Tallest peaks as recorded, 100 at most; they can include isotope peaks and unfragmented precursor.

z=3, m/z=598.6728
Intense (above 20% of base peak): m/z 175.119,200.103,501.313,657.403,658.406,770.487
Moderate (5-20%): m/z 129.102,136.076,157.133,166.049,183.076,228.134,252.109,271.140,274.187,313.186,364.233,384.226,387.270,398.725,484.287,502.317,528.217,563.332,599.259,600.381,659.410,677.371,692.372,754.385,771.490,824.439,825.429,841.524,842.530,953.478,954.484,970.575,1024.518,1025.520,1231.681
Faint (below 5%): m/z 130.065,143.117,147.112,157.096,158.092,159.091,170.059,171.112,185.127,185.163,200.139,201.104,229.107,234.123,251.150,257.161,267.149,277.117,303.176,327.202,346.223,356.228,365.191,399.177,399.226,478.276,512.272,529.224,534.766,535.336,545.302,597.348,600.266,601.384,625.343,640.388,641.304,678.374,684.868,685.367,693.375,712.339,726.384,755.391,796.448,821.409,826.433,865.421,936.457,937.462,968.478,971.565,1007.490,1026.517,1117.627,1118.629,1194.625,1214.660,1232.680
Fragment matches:
175.12: y1
274.19: y2
387.27: y3
501.31: y4
600.38: y5
657.40: y6
770.49: y7
841.52: y8
970.58: y9
1117.63: y10
1231.68: y11
684.87: y12^2
200.10: b2
313.19: b3
563.33: b5
677.37: b6
824.44: b7
953.48: b8
1024.52: b9
1194.63: b11
158.09: y1-NH3
257.16: y2-NH3
484.29: y4-NH3
1214.66: y11-NH3
183.08: b2-NH3
936.46: b8-NH3
1007.49: b9-NH3
535.34: a5
796.45: a7
129.10: int GV-CO
143.12: int LG-CO
157.10: int GV
157.13: int AL-CO
171.11: int LG
185.13: int AL
251.15: int IH
252.11: int HN
271.14: int GVN
277.12: int FE
327.20: int VNL
364.23: int LIH
365.19: int IHN
384.23: int LGVN
399.18: int HNF
478.28: int LIHN
528.22: int HNFE
201.10: b2 13C
502.32: y4 13C
529.22: int HNFE 13C
601.38: y5 13C
658.41: y6 13C
659.41: y6 13C2
678.37: b6 13C
685.37: y12^2 13C
771.49: y7 13C
842.53: y8 13C
937.46: b8-NH3 13C
954.48: b8 13C
1025.52: b9 13C
1026.52: b9 13C2
1118.63: y10 13C
1232.68: y11 13C
Hits:
  AQLIHNFEALGVNLVR - secure
Modified residues: none
Formula: C81H132N24O22
Mass error: +1.0 ppm
Matched intensity: 81%
Cleavages seen: 14 of 15
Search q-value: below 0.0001
Probable second peptide in the scan: GGLFEFIEQR (2+), giving b3 228.13, y2 303.18, y4 545.30, y5 692.37, y6 821.41, y7 968.48

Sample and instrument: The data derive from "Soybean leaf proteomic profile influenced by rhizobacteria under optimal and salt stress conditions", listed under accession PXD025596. The sample derives from Glycine max. Sample conditions: material: leaf; setting: growth chamber, vermiculite; time: 28 days after planting. Cleaved with trypsin. Instrument: Q Exactive HF.